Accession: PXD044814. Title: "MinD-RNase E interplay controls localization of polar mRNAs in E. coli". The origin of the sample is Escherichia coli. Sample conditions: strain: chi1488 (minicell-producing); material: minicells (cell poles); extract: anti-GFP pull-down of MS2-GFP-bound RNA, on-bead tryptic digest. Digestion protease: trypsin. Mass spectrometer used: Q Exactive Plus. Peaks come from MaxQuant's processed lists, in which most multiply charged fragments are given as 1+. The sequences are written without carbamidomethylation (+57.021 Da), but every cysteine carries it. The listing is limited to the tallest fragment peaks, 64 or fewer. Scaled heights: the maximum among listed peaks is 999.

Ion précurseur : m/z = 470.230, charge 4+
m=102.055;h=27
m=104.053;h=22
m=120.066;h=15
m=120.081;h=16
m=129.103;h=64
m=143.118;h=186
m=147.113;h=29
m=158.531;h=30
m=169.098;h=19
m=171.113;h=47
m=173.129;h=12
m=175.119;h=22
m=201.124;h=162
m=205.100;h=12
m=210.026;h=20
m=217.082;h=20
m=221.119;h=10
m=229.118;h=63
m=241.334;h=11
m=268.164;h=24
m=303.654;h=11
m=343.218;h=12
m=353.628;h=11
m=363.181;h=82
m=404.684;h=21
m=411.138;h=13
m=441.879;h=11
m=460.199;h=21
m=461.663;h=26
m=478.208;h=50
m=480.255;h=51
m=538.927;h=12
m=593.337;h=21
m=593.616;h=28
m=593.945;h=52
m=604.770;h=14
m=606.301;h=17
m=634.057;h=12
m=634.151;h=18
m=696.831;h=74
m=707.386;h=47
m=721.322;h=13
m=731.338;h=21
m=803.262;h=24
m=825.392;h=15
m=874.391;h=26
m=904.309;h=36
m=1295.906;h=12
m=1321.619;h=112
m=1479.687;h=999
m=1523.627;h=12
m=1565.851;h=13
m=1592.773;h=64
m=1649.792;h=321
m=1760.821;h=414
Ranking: {"VEGISALRDESDKDGMR": 0.99}
Monoisotopic mass: 1876.8949 Da
Explained intensity: 82%
Protein match: DNA gyrase subunit A (gyrA, P0AES4)
Protein positions: 286-302
Neutral mass: 1876.891 Da
Peaks accounted for:
m=102.055;h=27 (imm(E))
m=104.053;h=22 (imm(M))
m=120.066;h=15 (?)
m=120.081;h=16 (?)
m=129.103;h=64 (?)
m=143.118;h=186 (GI-CO internal)
m=147.113;h=29 (?)
m=158.531;h=30 (?)
m=169.098;h=19 (?)
m=171.113;h=47 (GI internal)
m=173.129;h=12 (?)
m=175.119;h=22 (y1)
m=201.124;h=162 (a2)
m=205.100;h=12 (?)
m=210.026;h=20 (?)
m=217.082;h=20 (ES internal)
m=221.119;h=10 (?)
m=229.118;h=63 (b2)
m=241.334;h=11 (?)
m=268.164;h=24 (?)
m=303.654;h=11 (y5++)
m=343.218;h=12 (?)
m=353.628;h=11 (?)
m=363.181;h=82 (y3)
m=404.684;h=21 (y7++)
m=411.138;h=13 (?)
m=441.879;h=11 (?)
m=460.199;h=21 (y4-H2O)
m=461.663;h=26 (?)
m=478.208;h=50 (y4)
m=480.255;h=51 (?)
m=538.927;h=12 (?)
m=593.337;h=21 (?)
m=593.616;h=28 (y16+++)
m=593.945;h=52 (y16+++ isotope)
m=604.770;h=14 (y10++)
m=606.301;h=17 (y5)
m=634.057;h=12 (?)
m=634.151;h=18 (?)
m=696.831;h=74 (y12++)
m=707.386;h=47 (?)
m=721.322;h=13 (?)
m=731.338;h=21 (y13-H2O++)
m=803.262;h=24 (?)
m=825.392;h=15 (y15++)
m=874.391;h=26 (?)
m=904.309;h=36 (?)
m=1295.906;h=12 (?)
m=1321.619;h=112 (y11)
m=1479.687;h=999 (y13)
m=1523.627;h=12 (?)
m=1565.851;h=13 (?)
m=1592.773;h=64 (y14)
m=1649.792;h=321 (y15)
m=1760.821;h=414 (y16-H2O)